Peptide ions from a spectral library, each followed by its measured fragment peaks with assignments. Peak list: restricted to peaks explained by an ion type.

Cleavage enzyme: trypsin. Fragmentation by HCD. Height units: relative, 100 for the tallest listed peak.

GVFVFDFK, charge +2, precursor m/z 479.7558
72.081 35 imm(V)
84.081 5 imm(K-NH3)
120.081 81 imm(F)
129.102 100 a2+
130.086 3 y1-NH3+
147.113 10 y1+
157.097 17 b2+
219.149 33 VF-CO internal
235.108 2 FD-CO internal
247.144 14 VF internal
263.102 4 FD internal
276.170 3 a3+
294.181 34 y2+
304.164 6 b3+
362.170 5 VFD internal
391.197 1 y3-H2O+
394.212 1 FVF internal
409.207 8 y3+
410.169 2 FDF internal
538.266 1 y4-H2O+
556.275 26 y4+
655.343 9 y5+
802.409 10 y6+
Confidence in the match: 99%